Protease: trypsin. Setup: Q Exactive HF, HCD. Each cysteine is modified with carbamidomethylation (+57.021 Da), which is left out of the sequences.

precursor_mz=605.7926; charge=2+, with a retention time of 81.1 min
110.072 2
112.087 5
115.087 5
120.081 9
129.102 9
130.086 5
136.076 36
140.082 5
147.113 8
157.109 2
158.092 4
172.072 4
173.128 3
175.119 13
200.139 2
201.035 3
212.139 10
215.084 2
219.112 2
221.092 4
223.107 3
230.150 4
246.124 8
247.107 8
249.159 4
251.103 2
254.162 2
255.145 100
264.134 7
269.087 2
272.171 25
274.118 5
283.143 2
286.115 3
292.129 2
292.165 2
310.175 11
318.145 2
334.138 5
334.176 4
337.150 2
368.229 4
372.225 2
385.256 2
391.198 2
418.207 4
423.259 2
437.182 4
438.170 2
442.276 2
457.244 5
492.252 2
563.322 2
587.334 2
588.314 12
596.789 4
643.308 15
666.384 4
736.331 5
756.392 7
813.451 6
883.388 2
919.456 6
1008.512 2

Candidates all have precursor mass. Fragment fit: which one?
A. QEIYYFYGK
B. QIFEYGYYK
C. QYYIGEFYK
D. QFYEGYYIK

C: QYYIGEFYK. The matched b and y ions number 1 for A, 2 for B, 7 for C and 2 for D.

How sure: 99%
Peak identities: 120.081 [immonium F], 129.102 [y1-H2O], 130.086 [y1-NH3], 136.076 [immonium Y], 147.113 [y1], 264.134 [a2], 274.118 [b2-H2O], 292.129 [b2], 292.165 [y2-H2O], 310.175 [y2], 334.138 [internal GEF], 334.176 [internal YIG], 437.182 [b3-H2O], 438.170 [b3-NH3], 457.244 [y3], 596.789 [p-H2O++], 643.308 [y5], 736.331 [b6-H2O], 756.392 [y6], 919.456 [y7]